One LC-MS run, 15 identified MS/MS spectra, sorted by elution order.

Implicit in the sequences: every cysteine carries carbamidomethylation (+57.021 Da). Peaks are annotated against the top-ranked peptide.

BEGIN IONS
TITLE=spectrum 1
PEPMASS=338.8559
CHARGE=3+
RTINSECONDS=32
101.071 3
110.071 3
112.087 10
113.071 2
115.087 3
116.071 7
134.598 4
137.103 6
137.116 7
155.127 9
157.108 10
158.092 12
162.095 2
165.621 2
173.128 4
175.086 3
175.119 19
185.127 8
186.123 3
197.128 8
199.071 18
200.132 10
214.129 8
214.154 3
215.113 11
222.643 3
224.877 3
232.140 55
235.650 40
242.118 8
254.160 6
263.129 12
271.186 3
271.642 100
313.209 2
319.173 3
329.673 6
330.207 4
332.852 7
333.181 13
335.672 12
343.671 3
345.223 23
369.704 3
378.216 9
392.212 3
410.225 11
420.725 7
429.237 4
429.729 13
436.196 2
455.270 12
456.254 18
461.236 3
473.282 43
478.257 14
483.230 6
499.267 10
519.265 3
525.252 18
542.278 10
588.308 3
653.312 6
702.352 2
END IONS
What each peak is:
y1	175.119
y2	232.140
y3	345.223
y4	473.282
y5	588.308
y6	702.352
y7²⁺	429.729
b2	313.209
b2²⁺	157.108
b3²⁺	214.129
b4	542.278
b4²⁺	271.642
b5²⁺	335.672
b6²⁺	392.212
b7²⁺	420.725
y1-NH3	158.092
y2-NH3	215.113
y4-H2O	455.270
y4-NH3	456.254
b3-NH3	410.225
b4-NH3	525.252
b4-NH3²⁺	263.129
b5-NH3	653.312
precursor-H2O³⁺	332.852
precursor-NH3³⁺	333.181
imm Q	101.071
imm R-NH3	112.087
Call: RRNDQIGR (99%)
Bonds covered: 7 of 7 | Protein match: Protein LRATD2 (LRATD2, Q96KN1) | Position in protein: 255-262 | Neutral mass: 1013.546 Da | Residues the ladder does not order: none

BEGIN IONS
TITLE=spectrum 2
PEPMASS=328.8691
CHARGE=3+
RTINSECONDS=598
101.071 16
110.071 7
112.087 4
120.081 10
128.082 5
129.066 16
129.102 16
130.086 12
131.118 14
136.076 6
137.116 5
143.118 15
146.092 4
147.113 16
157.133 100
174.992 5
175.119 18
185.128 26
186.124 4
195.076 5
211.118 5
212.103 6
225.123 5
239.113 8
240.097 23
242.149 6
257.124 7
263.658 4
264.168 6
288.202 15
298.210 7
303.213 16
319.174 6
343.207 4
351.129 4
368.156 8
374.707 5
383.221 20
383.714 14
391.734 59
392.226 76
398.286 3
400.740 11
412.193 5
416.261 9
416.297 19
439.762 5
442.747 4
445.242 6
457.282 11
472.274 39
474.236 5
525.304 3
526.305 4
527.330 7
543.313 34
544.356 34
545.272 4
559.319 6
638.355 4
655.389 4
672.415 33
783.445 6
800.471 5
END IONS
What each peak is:
y1	147.113
y2	303.213
y3	416.297
y4	544.356
y5	672.415
y6	800.471
y6²⁺	400.740
y7²⁺	457.282
b2	185.128
y1-H2O	129.102
y1-NH3	130.086
y3-H2O	398.286
y4-NH3	527.330
y4-NH3²⁺	264.168
y5-NH3	655.389
y6-NH3	783.445
y6-NH3²⁺	392.226
a2	157.133
internal LQ	242.149
internal QQ	257.124
imm Q	101.071
imm R-NH3	112.087
Call: ALQQQLRK (99%)
Bonds covered: 7 of 7 | Protein match: tRNA-dihydrouridine(47) synthase [NAD(P)(+)]-like (DUS3L, Q96G46) | Position in protein: 213-220 | Neutral mass: 983.585 Da | Residues the ladder does not order: none

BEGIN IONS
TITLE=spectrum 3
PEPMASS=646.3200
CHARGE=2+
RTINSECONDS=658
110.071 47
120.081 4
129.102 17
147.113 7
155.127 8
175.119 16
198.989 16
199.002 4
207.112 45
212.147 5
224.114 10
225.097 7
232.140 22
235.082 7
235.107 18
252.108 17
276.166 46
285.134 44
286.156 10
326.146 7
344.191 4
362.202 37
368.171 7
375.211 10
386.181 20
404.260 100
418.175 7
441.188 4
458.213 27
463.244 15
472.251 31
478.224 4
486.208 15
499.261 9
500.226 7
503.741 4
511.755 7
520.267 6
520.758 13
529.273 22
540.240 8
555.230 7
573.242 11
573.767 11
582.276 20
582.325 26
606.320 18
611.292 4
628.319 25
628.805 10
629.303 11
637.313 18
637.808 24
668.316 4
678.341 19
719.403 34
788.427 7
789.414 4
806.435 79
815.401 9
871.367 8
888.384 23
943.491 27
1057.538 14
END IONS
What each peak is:
y1	147.113
y3	404.260
y5	606.320
y6	719.403
y7	806.435
y8	943.491
y8²⁺	472.251
y9	1057.538
y9²⁺	529.273
b2	235.107
b4	486.208
b5	573.242
b8	888.384
y1-H2O	129.102
y7-H2O	788.427
y7-NH3	789.414
y8-H2O²⁺	463.244
y9-H2O²⁺	520.267
y9-NH3²⁺	520.758
b5-H2O	555.230
b6-H2O	668.316
a2	207.112
a4	458.213
precursor-H2O²⁺	637.313
precursor-NH3²⁺	637.808
internal NH-CO	224.114
internal HS	225.097
internal NH	252.108
imm H	110.071
imm F	120.081
Call: SFNHSLSDTRK (99%)
Bonds covered: 7 of 10 | Protein match: Zinc finger protein 37 homolog (ZFP37, Q9Y6Q3) | Position in protein: 211-221 | Neutral mass: 1290.625 Da | Residues the ladder does not order: S1-F2, S7-D8, T9-R10

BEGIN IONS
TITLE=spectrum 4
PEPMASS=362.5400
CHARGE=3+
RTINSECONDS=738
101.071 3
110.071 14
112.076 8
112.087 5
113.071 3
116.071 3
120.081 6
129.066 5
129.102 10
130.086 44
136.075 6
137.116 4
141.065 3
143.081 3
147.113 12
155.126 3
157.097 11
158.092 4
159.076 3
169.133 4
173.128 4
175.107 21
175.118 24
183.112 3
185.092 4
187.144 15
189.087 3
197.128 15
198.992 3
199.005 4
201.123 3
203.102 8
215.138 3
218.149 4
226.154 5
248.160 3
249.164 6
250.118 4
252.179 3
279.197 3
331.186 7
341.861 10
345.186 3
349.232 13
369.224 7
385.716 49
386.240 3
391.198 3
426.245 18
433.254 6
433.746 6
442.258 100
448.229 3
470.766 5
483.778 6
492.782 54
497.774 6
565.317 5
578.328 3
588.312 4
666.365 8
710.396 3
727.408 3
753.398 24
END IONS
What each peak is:
y1	175.118
y3	369.224
y4	426.245
y7²⁺	385.716
y8²⁺	442.258
y9²⁺	492.782
b2	203.102
y1-NH3	158.092
y5-NH3	565.317
y6-NH3	666.365
y7-NH3	753.398
y8-H2O²⁺	433.254
y8-NH3²⁺	433.746
y9-H2O²⁺	483.778
b2-H2O	185.092
a2	175.107
internal LS-CO	173.128
internal LS-H2O	183.112
internal TL-CO	187.144
internal ST	189.087
internal TL-H2O	197.128
internal LS	201.123
internal TL	215.138
internal STR	345.186
imm R-NH3	112.087
Call: TTLSTRGPPR (99%)
Bonds covered: 6 of 9 | Protein match: Eukaryotic translation initiation factor 4 gamma 1 (EIF4G1, Q04637) | Position in protein: 676-685 | Neutral mass: 1084.598 Da | Residues the ladder does not order: S4-R6

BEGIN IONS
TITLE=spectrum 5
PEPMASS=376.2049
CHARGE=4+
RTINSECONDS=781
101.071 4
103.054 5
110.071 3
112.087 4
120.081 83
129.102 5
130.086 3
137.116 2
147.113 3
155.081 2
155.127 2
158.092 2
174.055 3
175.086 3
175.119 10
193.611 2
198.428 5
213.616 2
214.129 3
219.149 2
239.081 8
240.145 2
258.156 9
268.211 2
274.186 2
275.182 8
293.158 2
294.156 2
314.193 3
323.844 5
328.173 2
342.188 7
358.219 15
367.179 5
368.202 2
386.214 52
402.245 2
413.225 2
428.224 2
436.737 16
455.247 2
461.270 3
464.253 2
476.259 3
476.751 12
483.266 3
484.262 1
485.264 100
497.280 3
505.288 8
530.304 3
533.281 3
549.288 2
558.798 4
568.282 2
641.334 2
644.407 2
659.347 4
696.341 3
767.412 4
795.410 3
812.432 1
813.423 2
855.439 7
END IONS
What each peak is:
y1	175.119
y2	274.186
y3	402.245
y4	530.304
y5	659.347
y7²⁺	436.737
y8²⁺	485.264
y8³⁺	323.844
y9²⁺	558.798
b2	258.156
b3	386.214
b3²⁺	193.611
b4	533.281
y1-NH3	158.092
y5-H2O	641.334
y7-NH3	855.439
y7-NH3²⁺	428.224
y8-H2O²⁺	476.259
y8-NH3²⁺	476.751
b2-H2O	240.145
b3-H2O	368.202
b7-H2O²⁺	413.225
a3	358.219
a4	505.288
internal PG	155.081
internal GR	214.129
internal PGREQ	568.282
internal PGREQQ	696.341
imm Q	101.071
imm R-NH3	112.087
imm F	120.081
Call: RTQFPGREQQVR (99%)
Bonds covered: 9 of 11 | Protein match: Transmembrane and ubiquitin-like domain-containing protein 1 (TMUB1, Q9BVT8) | Position in protein: 130-141 | Neutral mass: 1500.790 Da | Residues the ladder does not order: R1-T2, G6-R7

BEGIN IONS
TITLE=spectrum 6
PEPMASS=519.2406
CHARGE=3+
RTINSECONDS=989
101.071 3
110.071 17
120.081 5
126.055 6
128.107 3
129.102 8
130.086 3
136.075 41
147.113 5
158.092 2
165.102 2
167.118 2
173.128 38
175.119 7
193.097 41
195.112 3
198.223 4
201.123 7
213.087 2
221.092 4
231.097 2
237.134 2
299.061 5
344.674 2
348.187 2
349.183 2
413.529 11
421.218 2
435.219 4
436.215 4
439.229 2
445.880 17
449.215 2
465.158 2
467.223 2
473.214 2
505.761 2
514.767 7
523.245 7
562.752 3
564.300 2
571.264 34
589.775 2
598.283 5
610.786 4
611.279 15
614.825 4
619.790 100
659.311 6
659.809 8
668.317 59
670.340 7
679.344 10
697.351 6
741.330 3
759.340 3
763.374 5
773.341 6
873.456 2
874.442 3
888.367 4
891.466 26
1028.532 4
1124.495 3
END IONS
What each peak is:
y1	175.119
y3	349.183
y4	436.215
y5	523.245
y7	773.341
y8	888.367
y10²⁺	571.264
y11²⁺	619.790
y11³⁺	413.529
y12²⁺	668.317
y12³⁺	445.880
b2	221.092
y1-NH3	158.092
y10-NH3	1124.495
y10-NH3²⁺	562.752
y11-H2O²⁺	610.786
y11-NH3²⁺	611.279
y12-H2O²⁺	659.311
y12-NH3²⁺	659.809
y13-NH3²⁺	741.330
a2	193.097
internal PP-CO	167.118
internal PP	195.112
imm Y	136.075
Call: GYPPPRDSYSSSSR (99%)
Bonds covered: 9 of 13 | Protein match: RNA-binding motif protein, X chromosome (RBMX, P38159) | Position in protein: 356-369 | Neutral mass: 1554.700 Da | Residues the ladder does not order: G1-Y2, P5-R6, S8-Y9

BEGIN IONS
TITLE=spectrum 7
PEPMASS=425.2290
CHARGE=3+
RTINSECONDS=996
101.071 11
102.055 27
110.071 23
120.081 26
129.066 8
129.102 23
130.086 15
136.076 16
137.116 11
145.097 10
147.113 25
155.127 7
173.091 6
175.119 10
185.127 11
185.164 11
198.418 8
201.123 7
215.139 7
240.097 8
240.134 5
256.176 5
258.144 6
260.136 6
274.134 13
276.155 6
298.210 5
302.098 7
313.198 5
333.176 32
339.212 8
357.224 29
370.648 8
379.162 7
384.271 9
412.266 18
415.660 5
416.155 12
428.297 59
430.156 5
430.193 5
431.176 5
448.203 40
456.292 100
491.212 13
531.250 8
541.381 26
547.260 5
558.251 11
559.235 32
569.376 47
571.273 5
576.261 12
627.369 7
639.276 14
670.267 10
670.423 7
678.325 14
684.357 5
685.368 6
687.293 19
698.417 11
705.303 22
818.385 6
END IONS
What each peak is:
y1	147.113
y2	276.155
y3	333.176
y4	448.203
y5	576.261
y6	705.303
y7	818.385
b2	256.176
b3	357.224
b4	456.292
b5	569.376
b6	698.417
y1-H2O	129.102
y1-NH3	130.086
y2-H2O	258.144
y4-H2O	430.193
y4-NH3	431.176
y5-H2O	558.251
y5-NH3	559.235
y6-H2O	687.293
b2-NH3²⁺	120.081
b3-H2O	339.212
a4	428.297
a5	541.381
a6	670.423
internal VT	201.123
internal N(deam)GE	302.098
internal EQN(deam)G	430.156
imm Q	101.071
imm E	102.055
Call: RVTVLEQN(deam)GEK (99%)
Bonds covered: 9 of 10 | Protein match: Charged multivesicular body protein 7 (CHMP7, Q8WUX9) | Position in protein: 209-219 | Neutral mass: 1272.665 Da | Residues the ladder does not order: R1-V2

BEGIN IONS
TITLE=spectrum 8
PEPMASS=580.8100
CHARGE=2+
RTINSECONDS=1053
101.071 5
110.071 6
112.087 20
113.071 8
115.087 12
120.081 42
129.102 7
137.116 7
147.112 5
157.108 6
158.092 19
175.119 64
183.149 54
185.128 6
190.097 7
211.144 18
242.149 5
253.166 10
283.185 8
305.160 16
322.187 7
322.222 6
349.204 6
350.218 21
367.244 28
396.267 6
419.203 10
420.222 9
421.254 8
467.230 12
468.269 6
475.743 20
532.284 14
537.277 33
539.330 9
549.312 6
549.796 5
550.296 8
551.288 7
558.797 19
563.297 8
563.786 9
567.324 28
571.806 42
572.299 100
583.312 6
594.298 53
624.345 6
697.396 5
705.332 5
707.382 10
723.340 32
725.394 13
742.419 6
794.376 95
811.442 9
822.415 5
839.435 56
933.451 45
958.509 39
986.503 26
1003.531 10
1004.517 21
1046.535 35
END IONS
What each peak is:
y1	175.119
y2	322.187
y4	537.277
y5	594.298
y6	723.340
y7	794.376
y8²⁺	475.743
y9²⁺	532.284
b2	211.144
b3	367.244
b5	567.324
b6	624.345
b7	725.394
b8	839.435
b8²⁺	420.222
b9	986.503
y1-H2O	157.108
y1-NH3	158.092
y2-NH3	305.160
y3-NH3	419.203
y6-H2O	705.332
y8-NH3	933.451
y8-NH3²⁺	467.230
y9-NH3	1046.535
b3-NH3	350.218
b4-NH3	421.254
b5-H2O	549.312
b5-NH3	550.296
b7-H2O	707.382
b8-NH3	822.415
a2	183.149
a5	539.330
a7	697.396
a8	811.442
a9	958.509
precursor-H2O²⁺	571.806
precursor-NH3²⁺	572.299
imm R-NH3	112.087
imm F	120.081
Call: PLRAEGTNFR (99%)
Bonds covered: 9 of 9 | Protein match: Programmed cell death 6-interacting protein (PDCD6IP, Q8WUM4) | Position in protein: 487-496 | Neutral mass: 1159.605 Da | Residues the ladder does not order: none

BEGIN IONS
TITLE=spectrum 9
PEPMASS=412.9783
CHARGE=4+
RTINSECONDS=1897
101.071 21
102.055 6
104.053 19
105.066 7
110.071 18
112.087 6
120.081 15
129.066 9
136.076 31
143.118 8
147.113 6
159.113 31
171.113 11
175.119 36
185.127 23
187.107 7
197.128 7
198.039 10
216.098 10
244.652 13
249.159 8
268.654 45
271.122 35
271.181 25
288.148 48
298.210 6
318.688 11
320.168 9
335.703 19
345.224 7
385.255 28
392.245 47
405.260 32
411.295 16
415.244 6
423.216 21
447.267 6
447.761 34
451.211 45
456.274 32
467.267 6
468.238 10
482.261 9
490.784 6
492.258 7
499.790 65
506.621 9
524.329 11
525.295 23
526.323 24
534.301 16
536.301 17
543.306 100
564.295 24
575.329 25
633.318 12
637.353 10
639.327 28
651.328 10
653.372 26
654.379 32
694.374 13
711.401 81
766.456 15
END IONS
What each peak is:
y1	175.119
y3	385.255
y4²⁺	271.181
y5²⁺	335.703
y6²⁺	392.245
y7²⁺	456.274
y8²⁺	499.790
y9²⁺	543.306
y12³⁺	506.621
b2	288.148
b3	451.211
b4	564.295
b5	651.328
y4-NH3	524.329
y5-NH3	653.372
y6-NH3	766.456
y7-H2O²⁺	447.267
y7-NH3²⁺	447.761
y8-H2O²⁺	490.784
y9-H2O²⁺	534.301
b2-NH3	271.122
b5-H2O	633.318
a3	423.216
a4	536.301
internal SQ	216.098
imm Q	101.071
imm E	102.055
imm M	104.053
imm R-NH3	112.087
imm Y	136.076
Call: MRYISSQIERPIR (99%)
Bonds covered: 11 of 12 | Protein match: U5 small nuclear ribonucleoprotein 200 kDa helicase (SNRNP200, O75643) | Position in protein: 1474-1486 | Neutral mass: 1647.884 Da | Residues the ladder does not order: P11-I12

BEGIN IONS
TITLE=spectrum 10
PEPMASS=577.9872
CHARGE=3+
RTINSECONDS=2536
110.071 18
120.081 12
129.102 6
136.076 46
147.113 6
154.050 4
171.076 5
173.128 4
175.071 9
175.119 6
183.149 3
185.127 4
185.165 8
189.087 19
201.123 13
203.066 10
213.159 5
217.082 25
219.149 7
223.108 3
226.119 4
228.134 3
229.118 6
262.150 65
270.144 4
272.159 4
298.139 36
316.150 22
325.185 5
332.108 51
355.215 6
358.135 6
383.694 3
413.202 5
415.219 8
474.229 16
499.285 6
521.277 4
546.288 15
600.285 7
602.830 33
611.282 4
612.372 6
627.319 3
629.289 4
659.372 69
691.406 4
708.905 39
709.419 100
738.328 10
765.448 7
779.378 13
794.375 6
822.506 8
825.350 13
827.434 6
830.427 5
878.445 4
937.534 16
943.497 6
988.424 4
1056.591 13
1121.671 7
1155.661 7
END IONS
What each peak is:
y1	175.119
y2	262.150
y4	474.229
y7	779.378
y8	878.445
y10²⁺	546.288
y11²⁺	602.830
y12²⁺	659.372
y13²⁺	708.905
y14²⁺	765.448
b2	203.066
b3	316.150
b4	415.219
b11	1121.671
b3-H2O	298.139
a2	175.071
internal SL-CO	173.128
internal LV-CO	185.165
internal SL	201.123
internal LV	213.159
imm H	110.071
Call: DSLVLLGRVPAHPDSR (99%)
Bonds covered: 11 of 15 | Protein match: Probable cytosolic iron-sulfur protein assembly protein CIAO1 (CIAO1, O76071) | Position in protein: 3-18 | Neutral mass: 1730.940 Da | Residues the ladder does not order: D1-S2, G7-R8, P10-A11, P13-D14

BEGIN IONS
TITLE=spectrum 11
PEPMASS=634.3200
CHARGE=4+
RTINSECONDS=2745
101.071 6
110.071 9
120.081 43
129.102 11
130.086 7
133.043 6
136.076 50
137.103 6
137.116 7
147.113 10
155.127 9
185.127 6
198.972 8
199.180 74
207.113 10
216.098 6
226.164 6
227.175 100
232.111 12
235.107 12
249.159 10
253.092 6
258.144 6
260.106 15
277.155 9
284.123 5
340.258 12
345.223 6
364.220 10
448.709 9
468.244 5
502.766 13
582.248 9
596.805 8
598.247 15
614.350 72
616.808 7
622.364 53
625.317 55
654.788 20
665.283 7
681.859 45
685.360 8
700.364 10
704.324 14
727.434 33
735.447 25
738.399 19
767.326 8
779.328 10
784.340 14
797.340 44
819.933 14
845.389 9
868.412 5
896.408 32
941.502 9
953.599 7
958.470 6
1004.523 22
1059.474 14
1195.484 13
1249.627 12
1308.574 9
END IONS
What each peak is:
y1	147.113
y9	1004.523
y9²⁺	502.766
y11²⁺	596.805
y12	1249.627
y12²⁺	625.317
y13²⁺	681.859
y14²⁺	738.399
y15²⁺	819.933
b2	253.092
b5	582.248
b7	797.340
b8	896.408
b8²⁺	448.709
b9	1059.474
y1-H2O	129.102
y1-NH3	130.086
y2-NH3	258.144
y12-NH3²⁺	616.808
b6-H2O	665.283
b7-H2O	779.328
a8	868.412
imm Q	101.071
imm H	110.071
imm F	120.081
imm Y	136.076
Call: HDLSETNVYLIGSTPGRFQGSQK (90%)
Bonds covered: 10 of 22 | Protein match: Tyrosyl-DNA phosphodiesterase 1 (TDP1, Q9NUW8) | Position in protein: 345-367 | Neutral mass: 2533.251 Da | Residues the ladder does not order: H1-D2, L3-E5, T6-N7, S13-T14, P15-Q22
Likely also present: LTRDDVIQICGPADGIR/3 at m/z 633.66, with y3 345.223, y7 685.360, b6 700.364, y8 845.389, b8 941.502, y9 958.470

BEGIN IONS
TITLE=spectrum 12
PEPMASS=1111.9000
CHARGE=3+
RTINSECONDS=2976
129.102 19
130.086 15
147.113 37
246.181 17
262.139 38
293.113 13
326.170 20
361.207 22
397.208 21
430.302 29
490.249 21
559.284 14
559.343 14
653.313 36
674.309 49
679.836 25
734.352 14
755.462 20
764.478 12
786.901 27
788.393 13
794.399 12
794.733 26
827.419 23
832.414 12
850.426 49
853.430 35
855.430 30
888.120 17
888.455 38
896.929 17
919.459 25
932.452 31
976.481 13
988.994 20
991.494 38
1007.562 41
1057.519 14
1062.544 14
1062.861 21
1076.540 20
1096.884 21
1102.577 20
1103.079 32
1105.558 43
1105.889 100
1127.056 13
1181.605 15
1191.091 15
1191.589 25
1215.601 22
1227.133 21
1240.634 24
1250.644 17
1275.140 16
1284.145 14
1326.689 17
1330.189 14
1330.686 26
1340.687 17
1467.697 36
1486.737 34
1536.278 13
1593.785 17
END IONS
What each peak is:
y1	147.113
y2	262.139
y3	361.207
y4	490.249
y5	653.313
y7	853.430
y10	1181.605
y23²⁺	1330.189
b5	559.284
b6	674.309
b12²⁺	679.836
b14²⁺	786.901
b15²⁺	855.430
b16²⁺	919.459
b17²⁺	976.481
b19²⁺	1076.540
b20²⁺	1127.056
b21²⁺	1191.091
b22²⁺	1240.634
b23²⁺	1284.145
b24²⁺	1340.687
b26²⁺	1486.737
b27²⁺	1536.278
b28²⁺	1593.785
y1-H2O	129.102
y1-NH3	130.086
y9-H2O	1062.544
b23-H2O²⁺	1275.140
precursor-H2O³⁺	1105.558
precursor-NH3³⁺	1105.889
internal YE	293.113
b21²⁺+i	1191.589
y23²⁺+i	1330.686
Call: RATTEDRNTALETLHQNSITQVSIYEVDK picked at isotope +1 (90%)
Bonds covered: 17 of 28 | Protein match: Actin-related protein 2/3 complex subunit 1A (ARPC1A, Q92747) | Position in protein: 309-337 | Neutral mass: 3332.678 Da (M+1 peak) | Residues the ladder does not order: R1-E5, R7-E12, T13-L14, S18-I19

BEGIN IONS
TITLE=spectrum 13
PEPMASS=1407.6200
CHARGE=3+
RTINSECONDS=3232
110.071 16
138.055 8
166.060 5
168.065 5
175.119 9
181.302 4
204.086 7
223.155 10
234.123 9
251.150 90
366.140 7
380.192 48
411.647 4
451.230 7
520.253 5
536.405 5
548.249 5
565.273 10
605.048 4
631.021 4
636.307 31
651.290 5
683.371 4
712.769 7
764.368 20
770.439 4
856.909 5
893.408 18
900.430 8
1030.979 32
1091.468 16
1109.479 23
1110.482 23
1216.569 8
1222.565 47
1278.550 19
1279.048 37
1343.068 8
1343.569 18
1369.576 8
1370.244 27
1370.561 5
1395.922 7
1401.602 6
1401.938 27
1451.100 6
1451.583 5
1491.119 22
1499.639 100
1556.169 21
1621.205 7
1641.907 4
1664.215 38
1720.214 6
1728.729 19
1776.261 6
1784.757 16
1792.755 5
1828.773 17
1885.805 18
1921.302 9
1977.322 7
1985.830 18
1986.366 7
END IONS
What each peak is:
y1	175.119
y9	1216.569
y13²⁺	856.909
y14²⁺	900.430
y16²⁺	1030.979
y20²⁺	1278.550
y21²⁺	1343.068
y23²⁺	1451.100
y24²⁺	1499.639
y25²⁺	1556.169
y27²⁺	1664.215
y28²⁺	1728.729
y29²⁺	1792.755
y34³⁺	1369.576
b2	251.150
b3	380.192
b4	451.230
b5	565.273
b6	636.307
b7	764.368
b8	893.408
b10	1109.479
b11	1222.565
y24-NH3²⁺	1491.119
y28-NH3²⁺	1720.214
b5-NH3	548.249
b10-H2O	1091.468
a2	223.155
precursor-NH3³⁺	1401.602
imm H	110.071
b10+i	1110.482
y20²⁺+i	1279.048
y21²⁺+i	1343.569
precursor-NH3³⁺+i	1401.938
Call: LHEANAQESEIPSEEGYCDFNSRPNENSYCYQLLR picked at isotope +1 (90%)
Bonds covered: 18 of 34 | Protein match: Zinc finger and BTB domain-containing protein 10 (ZBTB10, Q96DT7) | Position in protein: 318-352 | Neutral mass: 4219.838 Da (M+1 peak) | Residues the ladder does not order: S9-E10, S13-E14, G16-D19, F20-N21, R23-E26, N27-L34

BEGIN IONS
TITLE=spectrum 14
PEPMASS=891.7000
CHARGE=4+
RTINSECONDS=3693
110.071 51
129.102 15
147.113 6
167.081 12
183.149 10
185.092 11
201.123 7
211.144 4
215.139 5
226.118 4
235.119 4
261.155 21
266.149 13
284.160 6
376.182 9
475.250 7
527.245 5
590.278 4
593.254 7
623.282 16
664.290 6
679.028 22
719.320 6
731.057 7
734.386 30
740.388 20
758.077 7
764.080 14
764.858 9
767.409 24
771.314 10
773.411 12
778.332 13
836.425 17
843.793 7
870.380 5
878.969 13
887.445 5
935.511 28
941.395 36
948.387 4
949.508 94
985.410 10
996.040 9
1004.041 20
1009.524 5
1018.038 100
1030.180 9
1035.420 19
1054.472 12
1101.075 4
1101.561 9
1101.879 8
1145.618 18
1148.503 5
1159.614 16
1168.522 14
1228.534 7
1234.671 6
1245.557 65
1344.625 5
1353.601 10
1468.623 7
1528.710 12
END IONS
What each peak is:
y1	147.113
y2	261.155
y3	376.182
y4	475.250
y5	590.278
y6	719.320
y8	948.387
y9	1035.420
y10	1148.503
y11	1245.557
y11²⁺	623.282
y12	1344.625
y14	1528.710
y14²⁺	764.858
b14²⁺	836.425
b16²⁺	949.508
b17²⁺	1018.038
b17³⁺	679.028
b19³⁺	740.388
b20²⁺	1159.614
b20³⁺	773.411
b27³⁺	1030.180
y1-H2O	129.102
y11-NH3	1228.534
b17-NH3²⁺	1009.524
b19-H2O²⁺	1101.075
a2	215.139
internal PS-H2O	167.081
internal PI-CO	183.149
internal PS	185.092
internal IS	201.123
internal PI	211.144
internal HP	235.119
internal PSV-H2O	266.149
internal PSV	284.160
internal PISND	527.245
imm H	110.071
Call: LEAERFENLREIGNLLHPSVPISNDEDVDNK picked at isotope +1 (90%)
Bonds covered: 14 of 30 | Protein match: Serine--tRNA ligase, cytoplasmic (SARS1, P49591) | Position in protein: 124-154 | Neutral mass: 3562.771 Da (M+1 peak) | Residues the ladder does not order: L1-N14, P18-S19, N24-D25

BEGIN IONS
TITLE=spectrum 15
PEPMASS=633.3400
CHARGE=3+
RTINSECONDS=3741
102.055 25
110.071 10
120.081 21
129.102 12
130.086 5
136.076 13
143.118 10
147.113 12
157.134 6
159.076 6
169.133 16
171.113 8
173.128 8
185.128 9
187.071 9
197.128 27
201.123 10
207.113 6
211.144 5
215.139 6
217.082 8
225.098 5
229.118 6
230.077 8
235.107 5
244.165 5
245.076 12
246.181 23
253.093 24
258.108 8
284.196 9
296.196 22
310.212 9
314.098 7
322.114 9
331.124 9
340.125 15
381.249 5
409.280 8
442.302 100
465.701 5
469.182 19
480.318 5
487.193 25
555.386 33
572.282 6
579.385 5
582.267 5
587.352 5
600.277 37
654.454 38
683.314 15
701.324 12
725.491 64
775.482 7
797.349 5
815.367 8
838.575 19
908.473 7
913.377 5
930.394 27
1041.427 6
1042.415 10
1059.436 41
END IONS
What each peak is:
y1	147.113
y2	246.181
y3²⁺	173.128
y4	442.302
y5	555.386
y6	654.454
y7	725.491
y8	838.575
b2	253.093
b3	340.125
b4	487.193
b5	600.277
b6	701.324
b7	815.367
b8	930.394
b8²⁺	465.701
b9	1059.436
y1-H2O	129.102
y1-NH3	130.086
b3-H2O	322.114
b4-H2O	469.182
b5-H2O	582.267
b6-H2O	683.314
b7-H2O	797.349
b9-H2O	1041.427
b9-NH3	1042.415
a2	225.098
a5	572.282
internal AV-CO	143.118
internal LA-CO	157.134
internal PV-CO	169.133
internal AV	171.113
internal LA	185.128
internal PV	197.128
internal SF-CO	207.113
internal LP	211.144
internal LT	215.139
internal DE-CO	217.082
internal ND	230.077
internal SF	235.107
internal DE	245.076
internal LAV	284.196
internal PVV	296.196
internal VLP	310.212
internal TND	331.124
internal AVLP	381.249
internal VLPV	409.280
imm E	102.055
imm H	110.071
imm F	120.081
Call: DHSFLTNDELAVLPVVK picked at isotope +1 (90%)
Bonds covered: 15 of 16 | Protein match: Tyrosine-protein phosphatase non-receptor type 13 (PTPN13, Q12923) | Position in protein: 2169-2185 | Neutral mass: 1896.998 Da (M+1 peak) | Residues the ladder does not order: D1-H2

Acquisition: Material from Homo sapiens was analysed. Conditions of this sample: strain: HEK293; material: cells; extract: total proteome; method: SILAC labelling; fraction: 02. The protease here was trypsin. The fragments were produced by HCD.